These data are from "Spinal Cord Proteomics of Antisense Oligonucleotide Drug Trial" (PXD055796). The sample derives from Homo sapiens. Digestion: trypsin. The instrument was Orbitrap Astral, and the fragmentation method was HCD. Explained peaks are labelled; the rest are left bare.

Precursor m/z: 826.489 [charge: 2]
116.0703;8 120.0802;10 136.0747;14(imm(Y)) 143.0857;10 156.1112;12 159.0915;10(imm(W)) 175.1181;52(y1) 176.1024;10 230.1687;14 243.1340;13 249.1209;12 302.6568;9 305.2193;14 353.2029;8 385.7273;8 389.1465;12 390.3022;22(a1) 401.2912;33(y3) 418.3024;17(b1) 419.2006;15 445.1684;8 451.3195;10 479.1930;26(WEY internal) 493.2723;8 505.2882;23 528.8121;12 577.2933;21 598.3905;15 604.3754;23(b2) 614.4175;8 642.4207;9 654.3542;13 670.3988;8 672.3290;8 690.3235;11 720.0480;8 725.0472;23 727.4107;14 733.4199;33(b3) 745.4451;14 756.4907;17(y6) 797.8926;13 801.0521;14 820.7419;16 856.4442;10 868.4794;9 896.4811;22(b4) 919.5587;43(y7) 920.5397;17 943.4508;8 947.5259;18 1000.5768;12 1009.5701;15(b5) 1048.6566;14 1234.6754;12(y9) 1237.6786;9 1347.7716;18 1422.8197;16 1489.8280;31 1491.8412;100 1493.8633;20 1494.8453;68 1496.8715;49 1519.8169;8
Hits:
  (tmtpro)-LWEYLLELLR (99%)
Elemental formula: C74[13C]7H127N15[15N]2O19; Calculated mass: 1650.9670 Da; Explained intensity: 29%; Organism: Homo sapiens; Precursor neutral mass: 1650.963 Da; Residues whose order the peaks leave open: L6-E7